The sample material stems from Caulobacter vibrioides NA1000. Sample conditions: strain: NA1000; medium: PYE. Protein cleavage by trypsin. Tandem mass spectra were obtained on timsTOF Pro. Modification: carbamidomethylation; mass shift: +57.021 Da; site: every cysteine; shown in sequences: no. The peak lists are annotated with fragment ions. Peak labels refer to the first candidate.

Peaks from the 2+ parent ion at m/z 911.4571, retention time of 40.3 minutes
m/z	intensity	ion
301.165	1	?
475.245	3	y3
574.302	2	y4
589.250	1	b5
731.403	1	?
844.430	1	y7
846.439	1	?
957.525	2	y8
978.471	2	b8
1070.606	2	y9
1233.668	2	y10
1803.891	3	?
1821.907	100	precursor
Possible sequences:
1) TKEDDYLLNGVVNWR, very likely
Mods: none | Elemental formula: C81H124N22O26 | Monoisotopic mass: 1820.9057 Da | Precursor mass error: -3.3 ppm | Share of listed intensity explained: 95% | Bonds covered: 6 of 14 | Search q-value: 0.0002 | From protein: TonB-dependent receptor (CCNA_01021, A0A0H3C6A4) | Residues: 194-208 | Precursor neutral mass: 1820.900 Da | Order taken from the database: T1-D5, N9-V11, N13-R15